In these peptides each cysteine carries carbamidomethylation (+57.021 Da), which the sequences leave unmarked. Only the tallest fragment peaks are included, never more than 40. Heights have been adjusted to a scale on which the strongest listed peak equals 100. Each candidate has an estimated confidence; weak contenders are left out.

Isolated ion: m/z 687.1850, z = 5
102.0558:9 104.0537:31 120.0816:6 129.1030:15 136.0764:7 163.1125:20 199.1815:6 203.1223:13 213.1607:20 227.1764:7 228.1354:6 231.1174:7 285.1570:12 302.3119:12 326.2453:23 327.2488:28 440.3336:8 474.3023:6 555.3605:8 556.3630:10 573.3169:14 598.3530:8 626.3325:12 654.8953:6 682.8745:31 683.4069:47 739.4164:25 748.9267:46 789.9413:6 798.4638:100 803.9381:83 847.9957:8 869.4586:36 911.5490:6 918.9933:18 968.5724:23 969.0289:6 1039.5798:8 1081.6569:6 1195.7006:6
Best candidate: KLYARPYFPDLLEMVVMGLNLGIPKPFGPR [0.99]
Modified residues: none; Intensity explained: 80%; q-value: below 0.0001; Protein: Protein-arginine deiminase (PADI6, A0AAA9TGP5); Organism: Bos taurus; Observed mass: 3430.889 Da; Order taken from the database: K1-F8, P9-D10, P24-K25, P26-R30
Ions assigned:
102.0558 9 Imm-E
104.0537 31 Imm-M
120.0816 6 Imm-F
129.1030 15 ?
136.0764 7 Imm-Y
163.1125 20 ?
199.1815 6 LL-CO internal
203.1223 13 MV-CO internal
213.1607 20 ?
227.1764 7 LL internal
228.1354 6 LN internal
231.1174 7 MV internal
285.1570 12 GLN internal
302.3119 12 ?
326.2453 23 ?
327.2488 28 ?
440.3336 8 ?
474.3023 6 ?
555.3605 8 ?
556.3630 10 ?
573.3169 14 y5
598.3530 8 y11^2+
626.3325 12 b10^2+
654.8953 6 y12^2+
682.8745 31 b11^2+
683.4069 47 y13^2+
739.4164 25 b12^2+
748.9267 46 y14^2+
789.9413 6 y15-NH3^2+
798.4638 100 y7
803.9381 83 b13^2+
847.9957 8 y16^2+
869.4586 36 b14^2+
911.5490 6 y8
918.9933 18 b15^2+
968.5724 23 y9
969.0289 6 y18-H2O^2+
1039.5798 8 b8
1081.6569 6 y10
1195.7006 6 y11

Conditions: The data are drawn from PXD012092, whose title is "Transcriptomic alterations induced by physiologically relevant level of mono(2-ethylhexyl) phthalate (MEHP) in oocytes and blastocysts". The biological material was derived from Bos taurus. Pooled oocytes lysed in 8 M urea, reduced, alkylated, trypsin digested, desalted on Oasis HLB; nanoAcquity UPLC with a T3 HSS C18 column and a 155 min gradient; Q Exactive HF, DDA Top20. Conditions of this sample: material: in vitro matured oocytes (pool of 200). Proteolysis was carried out with trypsin.